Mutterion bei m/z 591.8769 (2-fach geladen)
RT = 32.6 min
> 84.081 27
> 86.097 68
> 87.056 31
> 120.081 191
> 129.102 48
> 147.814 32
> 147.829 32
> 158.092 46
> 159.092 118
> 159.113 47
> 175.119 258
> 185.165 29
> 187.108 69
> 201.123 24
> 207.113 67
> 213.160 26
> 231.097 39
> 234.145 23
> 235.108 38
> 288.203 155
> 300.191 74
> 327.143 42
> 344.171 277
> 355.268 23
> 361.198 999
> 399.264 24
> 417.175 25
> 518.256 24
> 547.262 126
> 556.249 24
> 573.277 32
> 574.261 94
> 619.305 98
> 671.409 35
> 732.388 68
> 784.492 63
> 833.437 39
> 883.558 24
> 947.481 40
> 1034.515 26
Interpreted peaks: y6 (671.409), y7 +I (784.492), y8 +V (883.558), b2 +SV (187.108), b3 +L (300.191), b4 +V (399.264), y1-H2O (129.102), a2 (159.113), imm K-NH3 (84.081), imm L/I (86.097)
Ranking:
  SVLVIIDAKPK - 70%
Neutral mass: 1181.739 Da

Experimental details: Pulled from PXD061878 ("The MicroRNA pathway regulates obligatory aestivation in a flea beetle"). Organism: Psylliodes chrysocephalus. Experimental condition: material: whole body, adult females (pool of 4). Protein cleavage by trypsin. Note that the data were acquired on Q Exactive with HCD fragmentation.